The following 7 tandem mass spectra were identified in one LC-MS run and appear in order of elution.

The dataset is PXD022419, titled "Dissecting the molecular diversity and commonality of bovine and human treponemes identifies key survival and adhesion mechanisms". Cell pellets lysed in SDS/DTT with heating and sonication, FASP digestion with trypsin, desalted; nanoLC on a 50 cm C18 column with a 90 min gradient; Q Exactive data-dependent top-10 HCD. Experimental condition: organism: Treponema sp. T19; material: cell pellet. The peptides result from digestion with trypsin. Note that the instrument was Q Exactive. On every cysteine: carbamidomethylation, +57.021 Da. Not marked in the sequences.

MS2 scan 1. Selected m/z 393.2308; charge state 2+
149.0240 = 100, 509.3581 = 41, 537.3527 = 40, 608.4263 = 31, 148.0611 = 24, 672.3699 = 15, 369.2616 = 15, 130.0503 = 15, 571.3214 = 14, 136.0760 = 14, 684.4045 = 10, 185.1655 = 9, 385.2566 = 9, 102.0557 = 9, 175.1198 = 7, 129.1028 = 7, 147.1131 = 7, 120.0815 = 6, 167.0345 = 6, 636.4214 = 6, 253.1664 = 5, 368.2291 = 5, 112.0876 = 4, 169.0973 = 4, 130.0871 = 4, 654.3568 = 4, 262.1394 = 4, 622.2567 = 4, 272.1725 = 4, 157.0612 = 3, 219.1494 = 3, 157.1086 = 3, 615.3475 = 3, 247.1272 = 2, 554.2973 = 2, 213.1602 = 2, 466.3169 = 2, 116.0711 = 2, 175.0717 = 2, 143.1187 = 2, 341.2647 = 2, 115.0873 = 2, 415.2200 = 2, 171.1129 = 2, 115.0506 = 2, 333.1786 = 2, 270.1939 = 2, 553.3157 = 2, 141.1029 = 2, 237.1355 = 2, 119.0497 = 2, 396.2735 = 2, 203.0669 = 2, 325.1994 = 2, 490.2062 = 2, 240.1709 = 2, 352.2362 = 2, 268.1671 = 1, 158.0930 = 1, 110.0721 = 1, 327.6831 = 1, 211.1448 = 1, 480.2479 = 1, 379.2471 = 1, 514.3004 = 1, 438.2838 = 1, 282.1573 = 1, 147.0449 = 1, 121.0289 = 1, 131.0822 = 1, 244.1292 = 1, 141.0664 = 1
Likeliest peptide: IGTEPLR
Match probability: 90%
Matched peaks: 175.1198 (y1 +R) | 385.2566 (y3 +PL) | 514.3004 (y4 +E) | 615.3475 (y5 +T) | 672.3699 (y6 +G) | 171.1129 (b2 +IG) | 157.1086 (y1-18) | 158.0930 (y1-17) | 270.1939 (y2-18) | 368.2291 (y3-17) | 654.3568 (y6-18) | 327.6831 (y6-18(2+)) | 480.2479 (b5-18) | 143.1187 (a2) | 102.0557 (Imm-E) | 112.0876 (Imm-R-17)

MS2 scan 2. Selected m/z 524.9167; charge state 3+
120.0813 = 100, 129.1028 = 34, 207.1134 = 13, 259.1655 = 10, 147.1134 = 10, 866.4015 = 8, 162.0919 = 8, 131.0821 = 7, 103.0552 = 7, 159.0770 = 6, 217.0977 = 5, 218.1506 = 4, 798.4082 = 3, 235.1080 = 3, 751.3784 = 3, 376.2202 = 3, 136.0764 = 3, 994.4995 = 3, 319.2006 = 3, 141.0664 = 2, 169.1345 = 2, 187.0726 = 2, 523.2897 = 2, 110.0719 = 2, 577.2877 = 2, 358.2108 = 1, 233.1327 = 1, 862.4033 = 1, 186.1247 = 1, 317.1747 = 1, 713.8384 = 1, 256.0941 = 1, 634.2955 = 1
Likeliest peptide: FSADGTKDNNFGTAK
Match probability: 99%
Matched peaks: 147.1134 (y1 +K) | 218.1506 (y2 +A) | 319.2006 (y3 +T) | 376.2202 (y4 +G) | 523.2897 (y5 +F) | 751.3784 (y7 +NN) | 866.4015 (y8 +D) | 994.4995 (y9 +K) | 634.2955 (y12(2+) +DGT) | 235.1080 (b2 +FS) | 129.1028 (y1-18) | 358.2108 (y4-18) | 217.0977 (b2-18) | 207.1134 (a2) | 131.0821 (internal SA-28) | 141.0664 (internal SA-18) | 159.0770 (internal SA) | 187.0726 (internal AD) | 120.0813 (Imm-F)

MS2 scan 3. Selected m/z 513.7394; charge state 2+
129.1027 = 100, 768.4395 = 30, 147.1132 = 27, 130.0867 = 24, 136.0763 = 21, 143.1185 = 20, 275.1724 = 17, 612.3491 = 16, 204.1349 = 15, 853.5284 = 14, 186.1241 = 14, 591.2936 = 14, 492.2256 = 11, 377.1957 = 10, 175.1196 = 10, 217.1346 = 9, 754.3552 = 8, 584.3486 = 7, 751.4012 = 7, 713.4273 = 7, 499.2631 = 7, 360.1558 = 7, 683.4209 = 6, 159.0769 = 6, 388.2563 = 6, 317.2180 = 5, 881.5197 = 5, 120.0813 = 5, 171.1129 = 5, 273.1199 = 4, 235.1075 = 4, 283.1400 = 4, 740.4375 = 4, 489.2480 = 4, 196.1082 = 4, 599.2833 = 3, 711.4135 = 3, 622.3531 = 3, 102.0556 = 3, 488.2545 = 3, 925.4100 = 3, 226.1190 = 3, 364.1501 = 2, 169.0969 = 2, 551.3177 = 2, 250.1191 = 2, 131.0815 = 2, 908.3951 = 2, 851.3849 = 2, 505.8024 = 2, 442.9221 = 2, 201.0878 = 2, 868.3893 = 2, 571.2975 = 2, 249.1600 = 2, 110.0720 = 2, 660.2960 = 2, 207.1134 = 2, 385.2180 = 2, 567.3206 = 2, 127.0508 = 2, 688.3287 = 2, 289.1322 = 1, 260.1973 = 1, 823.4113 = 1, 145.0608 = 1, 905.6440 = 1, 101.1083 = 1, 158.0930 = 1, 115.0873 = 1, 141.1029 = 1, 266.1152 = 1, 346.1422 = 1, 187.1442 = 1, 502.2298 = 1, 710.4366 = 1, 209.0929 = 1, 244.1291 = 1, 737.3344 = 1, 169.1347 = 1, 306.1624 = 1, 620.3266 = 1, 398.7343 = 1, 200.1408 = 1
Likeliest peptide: TGNYVDAMR
Match probability: 99%
Matched peaks: 175.1196 (y1 +R) | 306.1624 (y2 +M) | 377.1957 (y3 +A) | 492.2256 (y4 +D) | 591.2936 (y5 +V) | 754.3552 (y6 +Y) | 868.3893 (y7 +N) | 925.4100 (y8 +G) | 159.0769 (b2 +TG) | 273.1199 (b3 +N) | 158.0930 (y1-17) | 289.1322 (y2-17) | 737.3344 (y6-17) | 851.3849 (y7-17) | 908.3951 (y8-17) | 131.0815 (a2) | 136.0763 (Imm-Y)
Probable second peptide in the scan: RVENLVGIK/2 at m/z 514.32, with 147.1132 (y1) | 260.1973 (y2) | 317.2180 (y3) | 385.2180 (b3) | 499.2631 (b4) | 612.3491 (b5) | 711.4135 (b6) | 768.4395 (b7) | 881.5197 (b8)

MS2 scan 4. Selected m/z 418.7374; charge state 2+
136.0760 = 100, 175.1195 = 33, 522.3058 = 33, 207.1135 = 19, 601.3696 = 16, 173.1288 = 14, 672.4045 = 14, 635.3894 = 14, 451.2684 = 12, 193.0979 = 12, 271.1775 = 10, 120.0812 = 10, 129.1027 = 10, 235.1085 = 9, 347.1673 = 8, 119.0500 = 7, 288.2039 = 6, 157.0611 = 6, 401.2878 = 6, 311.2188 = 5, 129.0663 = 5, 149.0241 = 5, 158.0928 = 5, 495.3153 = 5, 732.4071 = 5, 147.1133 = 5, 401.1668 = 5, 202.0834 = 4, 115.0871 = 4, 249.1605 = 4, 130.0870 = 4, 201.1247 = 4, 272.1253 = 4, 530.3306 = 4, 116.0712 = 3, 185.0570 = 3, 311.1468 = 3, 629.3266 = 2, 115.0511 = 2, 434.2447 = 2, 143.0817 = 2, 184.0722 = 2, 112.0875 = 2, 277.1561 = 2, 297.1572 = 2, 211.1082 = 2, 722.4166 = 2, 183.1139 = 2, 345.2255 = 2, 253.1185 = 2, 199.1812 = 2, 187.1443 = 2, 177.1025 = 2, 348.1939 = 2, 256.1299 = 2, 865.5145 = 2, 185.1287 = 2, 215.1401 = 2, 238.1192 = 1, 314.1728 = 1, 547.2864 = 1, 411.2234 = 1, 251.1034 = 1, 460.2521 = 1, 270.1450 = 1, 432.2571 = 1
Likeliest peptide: NSLAYLR
Match probability: 99%
Matched peaks: 175.1195 (y1 +R) | 288.2039 (y2 +L) | 451.2684 (y3 +Y) | 522.3058 (y4 +A) | 635.3894 (y5 +L) | 722.4166 (y6 +S) | 202.0834 (b2 +NS) | 158.0928 (y1-17) | 271.1775 (y2-17) | 434.2447 (y3-17) | 184.0722 (b2-18) | 185.0570 (b2-17) | 297.1572 (b3-18) | 173.1288 (internal SL-28) | 183.1139 (internal SL-18) | 185.1287 (internal LA) | 201.1247 (internal SL) | 207.1135 (internal AY-28) | 235.1085 (internal AY) | 249.1605 (internal YL-28) | 277.1561 (internal YL) | 348.1939 (internal LAY) | 112.0875 (Imm-R-17) | 136.0760 (Imm-Y)

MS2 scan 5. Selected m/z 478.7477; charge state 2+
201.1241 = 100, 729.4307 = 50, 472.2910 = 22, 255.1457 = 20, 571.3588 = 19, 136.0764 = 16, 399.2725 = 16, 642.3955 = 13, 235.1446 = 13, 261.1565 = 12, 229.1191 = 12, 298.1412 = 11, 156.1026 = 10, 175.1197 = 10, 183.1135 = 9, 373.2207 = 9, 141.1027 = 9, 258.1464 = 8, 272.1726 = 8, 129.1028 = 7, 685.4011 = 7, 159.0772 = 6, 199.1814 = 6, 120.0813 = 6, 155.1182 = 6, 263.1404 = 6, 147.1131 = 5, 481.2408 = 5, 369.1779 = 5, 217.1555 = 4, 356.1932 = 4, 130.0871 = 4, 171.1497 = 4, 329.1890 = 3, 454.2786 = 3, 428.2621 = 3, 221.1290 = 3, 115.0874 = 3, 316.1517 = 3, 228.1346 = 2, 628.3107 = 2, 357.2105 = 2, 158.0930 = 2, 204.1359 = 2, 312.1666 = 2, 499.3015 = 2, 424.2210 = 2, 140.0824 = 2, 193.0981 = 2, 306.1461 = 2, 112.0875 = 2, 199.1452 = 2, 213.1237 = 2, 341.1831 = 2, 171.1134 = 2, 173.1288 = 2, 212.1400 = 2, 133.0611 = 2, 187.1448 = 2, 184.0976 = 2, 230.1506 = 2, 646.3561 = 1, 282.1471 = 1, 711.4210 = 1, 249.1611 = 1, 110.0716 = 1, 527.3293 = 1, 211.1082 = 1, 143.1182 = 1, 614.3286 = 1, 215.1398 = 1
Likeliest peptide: NITFGYGGK
Match probability: 90%
Matched peaks: 147.1131 (y1 +K) | 204.1359 (y2 +G) | 261.1565 (y3 +G) | 424.2210 (y4 +Y) | 481.2408 (y5 +G) | 628.3107 (y6 +F) | 228.1346 (b2 +NI) | 129.1028 (y1-18) | 130.0871 (y1-17) | 306.1461 (y6-17(2+)) | 211.1082 (b2-17) | 120.0813 (Imm-F) | 136.0764 (Imm-Y)

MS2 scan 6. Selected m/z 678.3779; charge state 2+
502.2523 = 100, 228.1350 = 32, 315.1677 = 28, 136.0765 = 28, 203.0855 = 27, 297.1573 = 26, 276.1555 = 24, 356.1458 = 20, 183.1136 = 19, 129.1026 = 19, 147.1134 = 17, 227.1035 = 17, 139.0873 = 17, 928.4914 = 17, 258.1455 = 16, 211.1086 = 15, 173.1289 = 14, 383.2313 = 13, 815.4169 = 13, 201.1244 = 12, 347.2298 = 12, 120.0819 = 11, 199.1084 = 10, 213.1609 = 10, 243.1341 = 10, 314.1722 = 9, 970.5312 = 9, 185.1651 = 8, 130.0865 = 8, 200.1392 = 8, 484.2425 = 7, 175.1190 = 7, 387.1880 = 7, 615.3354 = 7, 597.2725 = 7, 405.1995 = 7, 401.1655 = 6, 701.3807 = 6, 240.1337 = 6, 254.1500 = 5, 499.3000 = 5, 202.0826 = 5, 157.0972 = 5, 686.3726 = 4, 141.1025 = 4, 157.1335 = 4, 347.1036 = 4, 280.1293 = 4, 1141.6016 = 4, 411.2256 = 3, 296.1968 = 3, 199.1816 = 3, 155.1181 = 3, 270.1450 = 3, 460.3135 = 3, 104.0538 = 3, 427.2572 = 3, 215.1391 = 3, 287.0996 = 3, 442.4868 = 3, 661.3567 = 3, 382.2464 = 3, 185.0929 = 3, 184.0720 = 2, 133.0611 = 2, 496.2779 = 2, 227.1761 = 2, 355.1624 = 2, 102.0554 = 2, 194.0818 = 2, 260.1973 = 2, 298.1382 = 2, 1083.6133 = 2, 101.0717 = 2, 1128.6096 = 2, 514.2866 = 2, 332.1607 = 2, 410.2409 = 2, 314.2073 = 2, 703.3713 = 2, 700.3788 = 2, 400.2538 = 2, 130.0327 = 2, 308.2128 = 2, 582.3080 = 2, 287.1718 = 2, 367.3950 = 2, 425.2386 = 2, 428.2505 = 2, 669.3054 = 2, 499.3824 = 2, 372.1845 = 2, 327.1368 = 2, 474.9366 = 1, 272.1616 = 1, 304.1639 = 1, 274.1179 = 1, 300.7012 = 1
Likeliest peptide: LNSLLEALPEEK
Match probability: 99%
Matched peaks: 147.1134 (y1 +K) | 276.1555 (y2 +E) | 405.1995 (y3 +E) | 502.2523 (y4 +P) | 615.3354 (y5 +L) | 686.3726 (y6 +A) | 815.4169 (y7 +E) | 928.4914 (y8 +L) | 1128.6096 (y10 +SL) | 228.1350 (b2 +LN) | 315.1677 (b3 +S) | 428.2505 (b4 +L) | 129.1026 (y1-18) | 130.0865 (y1-17) | 258.1455 (y2-18) | 387.1880 (y3-18) | 484.2425 (y4-18) | 211.1086 (b2-17) | 297.1573 (b3-18) | 298.1382 (b3-17) | 410.2409 (b4-18) | 411.2256 (b4-17) | 200.1392 (a2) | 287.1718 (a3) | 400.2538 (a4) | 173.1289 (internal SL-28) | 183.1136 (internal SL-18) | 184.0720 (internal NS-18) | 199.1084 (internal PE-28) | 199.1816 (internal LL-28) | 201.1244 (internal SL) | 202.0826 (internal NS) | 215.1391 (internal LE-28) | 227.1035 (internal PE) | 227.1761 (internal LL) | 243.1341 (internal LE) | 296.1968 (internal SLL-18) | 314.1722 (internal LEA) | 314.2073 (internal SLL) | 356.1458 (internal PEE) | 427.2572 (internal LLEA) | 102.0554 (Imm-E)

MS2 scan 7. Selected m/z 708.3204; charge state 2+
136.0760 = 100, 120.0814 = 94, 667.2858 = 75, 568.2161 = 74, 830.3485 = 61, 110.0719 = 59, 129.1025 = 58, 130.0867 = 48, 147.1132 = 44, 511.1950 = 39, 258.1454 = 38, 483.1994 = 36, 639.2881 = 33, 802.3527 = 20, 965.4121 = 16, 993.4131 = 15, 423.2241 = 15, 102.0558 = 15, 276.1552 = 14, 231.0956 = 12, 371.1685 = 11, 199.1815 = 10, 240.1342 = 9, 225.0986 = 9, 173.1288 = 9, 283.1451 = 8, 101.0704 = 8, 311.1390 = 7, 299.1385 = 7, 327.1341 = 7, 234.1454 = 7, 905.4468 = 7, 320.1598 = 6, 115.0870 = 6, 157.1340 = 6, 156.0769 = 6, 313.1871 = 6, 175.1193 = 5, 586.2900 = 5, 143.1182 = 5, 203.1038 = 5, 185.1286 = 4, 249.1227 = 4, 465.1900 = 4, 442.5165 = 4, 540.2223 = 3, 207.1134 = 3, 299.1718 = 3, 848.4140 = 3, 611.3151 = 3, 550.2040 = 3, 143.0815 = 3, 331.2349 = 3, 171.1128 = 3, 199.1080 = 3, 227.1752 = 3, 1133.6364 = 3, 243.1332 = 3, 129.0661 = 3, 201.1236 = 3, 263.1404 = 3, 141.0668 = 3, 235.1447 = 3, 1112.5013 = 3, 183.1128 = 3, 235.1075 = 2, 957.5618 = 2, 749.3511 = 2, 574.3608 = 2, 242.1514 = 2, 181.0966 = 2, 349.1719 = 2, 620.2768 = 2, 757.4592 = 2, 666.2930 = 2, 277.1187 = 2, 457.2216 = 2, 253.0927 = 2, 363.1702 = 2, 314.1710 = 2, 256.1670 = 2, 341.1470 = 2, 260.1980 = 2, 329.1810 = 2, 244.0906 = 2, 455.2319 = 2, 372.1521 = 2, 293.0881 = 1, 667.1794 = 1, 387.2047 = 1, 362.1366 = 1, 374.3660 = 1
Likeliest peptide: (pyro)-QFDHGVYYFEK
Match probability: 99%
Matched peaks: 147.1132 (y1 +K) | 276.1552 (y2 +E) | 423.2241 (y3 +F) | 586.2900 (y4 +Y) | 749.3511 (y5 +Y) | 848.4140 (y6 +V) | 905.4468 (y7 +G) | 511.1950 (b4) | 568.2161 (b5 +G) | 667.2858 (b6 +V) | 830.3485 (b7 +Y) | 993.4131 (b8 +Y) | 129.1025 (y1-18) | 130.0867 (y1-17) | 258.1454 (y2-18) | 550.2040 (b5-18) | 483.1994 (a4) | 540.2223 (a5) | 639.2881 (a6) | 802.3527 (a7) | 965.4121 (a8) | 225.0986 (internal DH-28) | 235.1447 (internal VY-28) | 249.1227 (internal FE-28) | 253.0927 (internal DH) | 263.1404 (internal VY) | 277.1187 (internal FE) | 283.1451 (internal YF-28) | 299.1385 (internal YY-28) | 311.1390 (internal YF) | 320.1598 (internal GVY) | 327.1341 (internal YY) | 457.2216 (internal HGVY) | 101.0704 (Imm-Q) | 102.0558 (Imm-E) | 110.0719 (Imm-H) | 120.0814 (Imm-F) | 136.0760 (Imm-Y)